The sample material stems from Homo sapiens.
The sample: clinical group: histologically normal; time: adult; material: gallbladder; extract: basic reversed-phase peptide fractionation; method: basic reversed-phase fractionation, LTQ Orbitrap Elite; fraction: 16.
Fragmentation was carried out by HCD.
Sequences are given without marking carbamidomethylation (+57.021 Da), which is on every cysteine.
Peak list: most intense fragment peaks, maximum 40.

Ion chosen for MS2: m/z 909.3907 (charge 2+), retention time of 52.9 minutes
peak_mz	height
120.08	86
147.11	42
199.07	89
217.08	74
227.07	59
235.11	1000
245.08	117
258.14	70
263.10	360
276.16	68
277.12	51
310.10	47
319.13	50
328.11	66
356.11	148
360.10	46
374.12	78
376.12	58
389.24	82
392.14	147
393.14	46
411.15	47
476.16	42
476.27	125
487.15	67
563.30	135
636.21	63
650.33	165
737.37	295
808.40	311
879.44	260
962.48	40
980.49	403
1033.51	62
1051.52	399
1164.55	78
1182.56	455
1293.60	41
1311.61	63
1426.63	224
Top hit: DFEN[Deamidated]EMATAASSSSLEK - 99%
PTMs: deamidation on N4
Chemical formula: C74H116N18O33S
Calculated mass: 1816.7673 Da
Precursor mass error: -0.2 ppm
Explained intensity: 92%
Bonds covered: 15 of 16
Identified fragments: 147.11 = y1; 276.16 = y2; 389.24 = y3; 476.27 = y4; 563.30 = y5; 650.33 = y6; 737.37 = y7; 808.40 = y8; 879.44 = y9; 980.49 = y10; 1051.52 = y11; 1182.56 = y12; 1311.61 = y13; 1426.63 = y14; 263.10 = b2; 392.14 = b3; 636.21 = b5; 258.14 = y2-H2O; 962.48 = y10-H2O; 1033.51 = y11-H2O; 1164.55 = y12-H2O; 1293.60 = y13-H2O; 235.11 = a2; 217.08 = internal-EN[Deamidated]-CO; 227.07 = internal-EN[Deamidated]-H2O; 245.08 = internal-EN[Deamidated]; 277.12 = internal-FE; 356.11 = internal-EN[Deamidated]E-H2O; 374.12 = internal-EN[Deamidated]E; 376.12 = internal-N[Deamidated]EM; 120.08 = imm F